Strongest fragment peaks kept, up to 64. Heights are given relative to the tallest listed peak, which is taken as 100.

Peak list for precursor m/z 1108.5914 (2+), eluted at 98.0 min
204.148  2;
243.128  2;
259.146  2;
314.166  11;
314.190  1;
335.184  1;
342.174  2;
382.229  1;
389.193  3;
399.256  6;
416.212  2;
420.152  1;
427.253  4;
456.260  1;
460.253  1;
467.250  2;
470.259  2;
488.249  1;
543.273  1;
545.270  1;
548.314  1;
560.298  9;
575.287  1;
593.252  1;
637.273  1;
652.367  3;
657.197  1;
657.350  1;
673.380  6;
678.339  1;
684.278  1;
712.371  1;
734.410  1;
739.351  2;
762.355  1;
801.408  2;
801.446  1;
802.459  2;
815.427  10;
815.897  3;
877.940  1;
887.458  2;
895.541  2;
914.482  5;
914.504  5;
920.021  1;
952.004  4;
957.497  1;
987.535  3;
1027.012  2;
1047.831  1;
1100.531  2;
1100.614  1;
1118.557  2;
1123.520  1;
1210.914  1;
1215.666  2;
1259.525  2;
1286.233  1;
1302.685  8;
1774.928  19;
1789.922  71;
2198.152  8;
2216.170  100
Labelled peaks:
- 2216.170: parent
- 1789.922: y16
- 314.166: b3
- 815.427: b7
- 560.298: y5
- 1302.685: y12
- 673.380: y6
- 399.256: a4
- 914.504: b8
- 952.004: y17²⁺
- 427.253: b4
- 652.367: b6
- 987.535: y9
- 243.128: b2
- 1215.666: y11
- 470.259: int LNIE
- 1100.614: y10
- 801.446: y7
- 488.249: int PQYV
- 543.273: y5-NH3
Interpretation: LEALPQYVSDLVSQLNIEGK - 0.99
Modifications: none | Intensity explained: 72% | Bonds covered: 12 of 19 | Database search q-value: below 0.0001 | From protein: Apolipoprotein B (apobb.1, A0A8C9X489) | Protein positions: 1969-1988 | Measured neutral mass: 2215.168 Da

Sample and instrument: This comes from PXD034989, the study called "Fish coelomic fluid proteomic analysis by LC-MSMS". Enzyme: trypsin. Data acquired on timsTOF Pro.